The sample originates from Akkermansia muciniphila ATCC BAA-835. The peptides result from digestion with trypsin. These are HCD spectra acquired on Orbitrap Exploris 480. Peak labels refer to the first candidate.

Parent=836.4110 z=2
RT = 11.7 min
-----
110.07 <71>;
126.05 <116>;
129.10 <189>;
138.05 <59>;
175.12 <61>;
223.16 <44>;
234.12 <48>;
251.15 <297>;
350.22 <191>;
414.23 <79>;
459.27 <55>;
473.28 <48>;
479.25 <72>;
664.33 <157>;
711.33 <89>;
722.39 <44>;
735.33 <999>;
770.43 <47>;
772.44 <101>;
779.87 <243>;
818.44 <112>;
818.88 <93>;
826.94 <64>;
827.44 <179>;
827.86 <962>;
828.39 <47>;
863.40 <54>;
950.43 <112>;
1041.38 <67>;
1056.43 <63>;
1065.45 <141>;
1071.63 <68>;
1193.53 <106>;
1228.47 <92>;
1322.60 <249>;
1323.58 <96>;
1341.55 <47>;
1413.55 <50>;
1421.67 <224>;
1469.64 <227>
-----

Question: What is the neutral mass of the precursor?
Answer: The expression (m/z − 1.00728) × 2 evaluates to 1670.807 Da.

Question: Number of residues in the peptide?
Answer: Residues: 15.

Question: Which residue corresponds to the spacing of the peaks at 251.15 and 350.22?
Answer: The peaks are 99.07 apart, matching valine (V) with residue mass 99.07.

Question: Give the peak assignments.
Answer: 251.15 (b2), 1322.60 (y12), 779.87 (y14^2+), 1421.67 (y13), 350.22 (b3), 1065.45 (y10), 950.43 (y9), 1193.53 (y11), 711.33 (y13^2+), 110.07 (imm H), 175.12 (y1), 459.27 (y4), 863.40 (y8), 223.16 (a2), 722.39 (b6)

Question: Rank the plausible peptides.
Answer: LHVEKDSGMSEGINR, probability 99%

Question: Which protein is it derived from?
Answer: Glycosyl transferase family 2 (Amuc_1581, B2ULL4), residues 60 to 74.

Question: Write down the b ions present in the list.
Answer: b2, b3 and b6.

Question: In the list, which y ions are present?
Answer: y1, y4, y8, y9, y10, y11, y12, y13 and y14.

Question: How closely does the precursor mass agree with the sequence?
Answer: The m/z should be 836.4096 in theory, so the error is +1.7 ppm.